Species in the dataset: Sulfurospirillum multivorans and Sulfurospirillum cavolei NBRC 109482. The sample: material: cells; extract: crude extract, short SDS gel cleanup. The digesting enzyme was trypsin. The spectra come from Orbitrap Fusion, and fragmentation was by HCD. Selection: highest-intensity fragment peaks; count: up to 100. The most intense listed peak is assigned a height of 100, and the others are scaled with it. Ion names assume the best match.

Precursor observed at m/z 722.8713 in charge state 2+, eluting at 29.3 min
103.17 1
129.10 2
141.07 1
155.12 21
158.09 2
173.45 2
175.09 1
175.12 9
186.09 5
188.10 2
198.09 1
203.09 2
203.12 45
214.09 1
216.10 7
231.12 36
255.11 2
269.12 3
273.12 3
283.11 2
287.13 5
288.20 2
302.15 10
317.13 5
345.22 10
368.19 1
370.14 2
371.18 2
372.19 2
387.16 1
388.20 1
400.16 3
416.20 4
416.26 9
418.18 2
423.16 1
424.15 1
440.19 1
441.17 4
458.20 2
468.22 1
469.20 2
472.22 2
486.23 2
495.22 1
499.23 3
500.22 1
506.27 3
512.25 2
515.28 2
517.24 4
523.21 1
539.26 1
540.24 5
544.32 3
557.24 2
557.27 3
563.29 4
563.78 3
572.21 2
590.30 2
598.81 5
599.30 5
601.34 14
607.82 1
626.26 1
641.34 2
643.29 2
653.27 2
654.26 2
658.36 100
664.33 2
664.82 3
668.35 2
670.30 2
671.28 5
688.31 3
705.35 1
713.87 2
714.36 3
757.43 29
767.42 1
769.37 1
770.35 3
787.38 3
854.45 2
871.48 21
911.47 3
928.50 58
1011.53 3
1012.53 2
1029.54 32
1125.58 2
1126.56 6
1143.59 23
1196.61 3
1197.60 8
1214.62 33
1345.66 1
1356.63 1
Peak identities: 175.12 [y1] | 288.20 [y2] | 345.22 [y3] | 416.26 [y4] | 544.32 [y5] | 601.34 [y6] | 658.36 [y7] | 757.43 [y8] | 871.48 [y9] | 928.50 [y10] | 1029.54 [y11] | 515.28 [y11^2] | 1143.59 [y12] | 1214.62 [y13] | 607.82 [y13^2] | 1345.66 [y14] | 231.12 [b2] | 302.15 [b3] | 416.20 [b4] | 517.24 [b5] | 688.31 [b7] | 787.38 [b8] | 158.09 [y1-NH3] | 641.34 [y7-NH3] | 854.45 [y9-NH3] | 911.47 [y10-NH3] | 1011.53 [y11-H2O] | 1012.53 [y11-NH3] | 506.27 [y11-H2O^2] | 1125.58 [y12-H2O] | 1126.56 [y12-NH3] | 563.29 [y12-H2O^2] | 563.78 [y12-NH3^2] | 1196.61 [y13-H2O] | 1197.60 [y13-NH3] | 598.81 [y13-H2O^2] | 599.30 [y13-NH3^2] | 664.33 [y14-H2O^2] | 664.82 [y14-NH3^2] | 499.23 [b5-H2O] | 500.22 [b5-NH3] | 557.24 [b6-NH3] | 670.30 [b7-H2O] | 671.28 [b7-NH3] | 769.37 [b8-H2O] | 770.35 [b8-NH3] | 203.12 [a2] | 388.20 [a4] | 713.87 [prec-H2O^2] | 714.36 [prec-NH3^2] | 175.09 [int. MA-CO] | 186.09 [int. AN] | 188.10 [int. NT-CO] | 198.09 [int. NT-H2O] | 203.09 [int. MA] | 216.10 [int. NT] | 255.11 [int. NTG-H2O] | 269.12 [int. ANT-H2O] | 273.12 [int. NTG] | 287.13 [int. ANT] | 317.13 [int. MAN] | 372.19 [int. TGNV] | 387.16 [int. NTGN] | 418.18 [int. MANT]
Candidates, best first:
1. VMANTGNVGGQAGIR, confident
Molecular formula: C58H101N21O20S | Calculated mass: 1443.7252 Da | Mass error: +1.9 ppm | Bond coverage: 14 of 14 | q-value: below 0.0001 | From protein: TraT complement resistance protein (SMUL_0356, A0AA86ALC8) | Order not fixed by the main ion series: none